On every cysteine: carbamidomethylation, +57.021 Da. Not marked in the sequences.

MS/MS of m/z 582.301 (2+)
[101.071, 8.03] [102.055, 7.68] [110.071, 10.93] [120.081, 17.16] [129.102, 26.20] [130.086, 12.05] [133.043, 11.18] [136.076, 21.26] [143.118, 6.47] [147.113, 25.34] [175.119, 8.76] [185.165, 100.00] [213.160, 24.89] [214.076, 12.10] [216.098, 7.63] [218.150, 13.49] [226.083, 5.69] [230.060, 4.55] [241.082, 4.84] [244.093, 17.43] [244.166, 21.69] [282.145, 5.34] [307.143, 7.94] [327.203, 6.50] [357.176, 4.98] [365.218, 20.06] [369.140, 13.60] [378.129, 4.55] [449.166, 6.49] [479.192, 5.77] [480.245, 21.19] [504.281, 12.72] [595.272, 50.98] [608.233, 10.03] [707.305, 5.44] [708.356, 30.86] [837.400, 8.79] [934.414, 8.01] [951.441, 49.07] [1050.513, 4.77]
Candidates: {"LVNEIN[Deamidated]DFAK": "confident, 99%"}
PTMs: deamidation on N6; Calculated mass: 1162.5870 Da; Intensity explained: 74%; Bond coverage: 9 of 9; Stretches of unproven order: none
Marked peaks: 102.055 is imm E, 120.081 is imm F, 129.102 is y1-H2O, 130.086 is y1-NH3, 147.113 is y1, 185.165 is a2, 213.160 is b2, 216.098 is int NE-CO, 218.150 is y2, 226.083 is int NE-H2O, 244.093 is int NE, 327.203 is b3, 357.176 is int NEI, 365.218 is y3, 378.129 is int N[Deamidated]DF, 449.166 is int N[Deamidated]DFA, 480.245 is y4, 595.272 is y5, 708.356 is y6, 837.400 is y7, 934.414 is y8-NH3, 951.441 is y8, 1050.513 is y9

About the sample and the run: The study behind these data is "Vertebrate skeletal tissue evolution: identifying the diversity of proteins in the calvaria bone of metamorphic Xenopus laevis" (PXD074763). The sample was taken from Xenopus laevis. Experimental condition: material: calvaria bone (frontoparietal); time: stage NF60 (metamorphic tadpole). Digestion protease: trypsin. Note that the instrument was Q Exactive HF-X. Fragments with a clear isotope pattern were recalculated as singly charged ions.